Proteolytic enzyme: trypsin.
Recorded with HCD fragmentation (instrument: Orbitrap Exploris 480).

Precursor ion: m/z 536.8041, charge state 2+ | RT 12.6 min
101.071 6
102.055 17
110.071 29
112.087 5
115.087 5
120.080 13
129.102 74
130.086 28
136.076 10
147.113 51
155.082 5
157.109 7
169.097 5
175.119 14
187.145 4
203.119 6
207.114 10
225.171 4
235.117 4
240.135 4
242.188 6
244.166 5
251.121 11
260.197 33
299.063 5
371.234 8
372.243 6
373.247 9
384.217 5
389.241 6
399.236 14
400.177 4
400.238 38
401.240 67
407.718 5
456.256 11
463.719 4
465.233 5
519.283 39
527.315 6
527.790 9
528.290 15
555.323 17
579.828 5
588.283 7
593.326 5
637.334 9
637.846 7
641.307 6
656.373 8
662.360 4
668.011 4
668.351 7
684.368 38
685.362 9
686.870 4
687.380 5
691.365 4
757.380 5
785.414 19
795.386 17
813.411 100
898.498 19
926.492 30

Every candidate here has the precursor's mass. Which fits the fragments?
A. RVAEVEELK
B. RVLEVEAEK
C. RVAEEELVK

Select A (RVAEVEELK). Matched b and y ions: 8 for A, 3 for B and 3 for C.

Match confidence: confident
Fragment annotation:
y1+: 147.113
y2+: 260.197
y3+: 389.241
b4+: 456.256
b5+: 555.323
b6+: 684.368
b7+: 813.411
b8+: 926.492
y1-H2O+: 129.102
y1-NH3+: 130.086
y2-H2O+: 242.188
a6+: 656.373
a7+: 785.414
a8+: 898.498
parent-NH3++: 528.290
Imm-E: 102.055
Imm-R-NH3: 112.087